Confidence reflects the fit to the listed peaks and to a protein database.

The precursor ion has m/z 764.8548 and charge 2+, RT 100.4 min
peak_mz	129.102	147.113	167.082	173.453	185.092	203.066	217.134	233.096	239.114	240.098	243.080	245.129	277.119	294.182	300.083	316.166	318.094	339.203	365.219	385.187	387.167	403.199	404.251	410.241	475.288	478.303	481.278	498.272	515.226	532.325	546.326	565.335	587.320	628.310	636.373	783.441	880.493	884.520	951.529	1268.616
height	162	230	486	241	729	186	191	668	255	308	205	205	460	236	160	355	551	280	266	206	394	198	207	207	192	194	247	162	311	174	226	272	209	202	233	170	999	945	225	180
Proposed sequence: EMSDDAPFASLAFK
Chance of being right: 0.99
Other possibilities: none
Modifications: none | Elemental formula: C68H101N15O23S | Calculated monoisotopic mass: 1527.6915 Da | Intensity explained: 45% | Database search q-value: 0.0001 | Protein: Elongation factor G (fusA, D5RDY1) | Location: 304-317 | Taxon: Fusobacterium nucleatum | Residues the ladder does not order: E1-M2, S3-D5
Peak identities: 880.493 y8 | 233.096 a2 | 318.094 internal-SDD | 316.166 internal-APF | 565.335 y5 | 365.219 y3 | 294.182 y2 | 636.373 y6 | 147.113 y1 | 951.529 y9 | 587.320 internal-PFASLA | 243.080 b2-H2O | 403.199 internal-PFAS | 478.303 y4 | 1268.616 y12 | 783.441 y7 | 129.102 y1-H2O | 300.083 internal-SDD-H2O
Likely co-fragmented peptide: QQFEIPIQAALGSK, 2+, precursor 765.42. Ions: 404.251 y4 | 475.288 y5 | 546.326 y6 | 884.520 y9

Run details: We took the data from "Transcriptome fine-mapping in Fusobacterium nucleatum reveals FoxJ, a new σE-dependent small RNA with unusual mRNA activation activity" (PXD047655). Derived from Fusobacterium nucleatum subsp. nucleatum ATCC 23726. Sample conditions: strain: ATCC 23726; material: cells; genome: NZ_CP028109.1. Digestion enzyme: trypsin. Fragmentation by HCD; spectra measured on Orbitrap Fusion.